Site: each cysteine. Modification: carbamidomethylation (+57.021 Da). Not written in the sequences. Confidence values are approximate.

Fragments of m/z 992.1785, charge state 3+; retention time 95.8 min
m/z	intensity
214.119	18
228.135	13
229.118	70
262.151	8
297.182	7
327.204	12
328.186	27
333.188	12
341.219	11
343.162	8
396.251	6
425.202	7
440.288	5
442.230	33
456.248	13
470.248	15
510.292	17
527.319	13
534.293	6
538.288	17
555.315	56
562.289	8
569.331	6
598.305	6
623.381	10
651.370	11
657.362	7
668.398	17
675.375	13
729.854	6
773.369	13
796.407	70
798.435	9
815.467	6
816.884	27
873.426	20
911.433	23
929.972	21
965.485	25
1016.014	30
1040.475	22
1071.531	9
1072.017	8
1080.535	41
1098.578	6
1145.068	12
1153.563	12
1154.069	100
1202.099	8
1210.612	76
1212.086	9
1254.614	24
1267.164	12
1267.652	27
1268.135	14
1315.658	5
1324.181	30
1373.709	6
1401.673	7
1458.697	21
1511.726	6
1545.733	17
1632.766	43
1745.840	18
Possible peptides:
* DLVNLLFETALLSSGFTLEDPTQHASR - 0.99
Molecular formula: C132H208N34O44; Matched intensity: 87%; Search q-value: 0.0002; Source protein: Heat shock protein 90 (WBGene00107635, A0A8R1YC69); Precursor neutral mass: 2973.514 Da; Stretches of unproven order: D1-L2, P21-T22, S26-R27
Identified fragments: y2 +SR 262.151, y3 +A 333.188, y4 +H 470.248, y5 +Q 598.305, y7 +PT 796.407, y8 +D 911.433, y9 +E 1040.475, y10 +L 1153.563, y11 +T 1254.614, y12 +F 1401.673, y13 +G 1458.697, y13 2+ 729.854, y14 +S 1545.733, y14 2+ 773.369, y15 +S 1632.766, y15 2+ 816.884, y16 +L 1745.840, y16 2+ 873.426, y17 2+ +L 929.972, y18 2+ +A 965.485, y19 2+ +T 1016.014, y20 2+ +E 1080.535, y21 2+ +F 1154.069, y22 2+ +L 1210.612, y23 2+ +L 1267.164, y24 2+ +N 1324.181, y25 2+ +V 1373.709, b2 +DL 229.118, b3 +V 328.186, b4 +N 442.230, b5 +L 555.315, b6 +L 668.398, b7 +F 815.467, y20-H2O 2+ 1071.531, y20-NH3 2+ 1072.017, y21-H2O 2+ 1145.068, y22-NH3 2+ 1202.099, y24-NH3 2+ 1315.658, b4-NH3 425.202, b5-NH3 538.288, b6-NH3 651.370, b7-NH3 798.435, b10-H2O 1098.578, a5 527.319, internal VN 214.119, internal NL 228.135, internal LVN 327.204, internal NLL 341.219, internal LVNL 440.288

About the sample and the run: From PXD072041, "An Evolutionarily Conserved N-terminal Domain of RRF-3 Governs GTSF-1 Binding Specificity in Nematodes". Species in the dataset: Caenorhabditis briggsae and Pristionchus pacificus. Conditions of this sample: material: whole animals (gravid adults); genotype: wild type; treatment: IgG control (rabbit IgG); time: adult; extract: immunoprecipitation. The proteins had been digested by trypsin. The fragmentation method was HCD, and the measurements were made on Q Exactive Plus.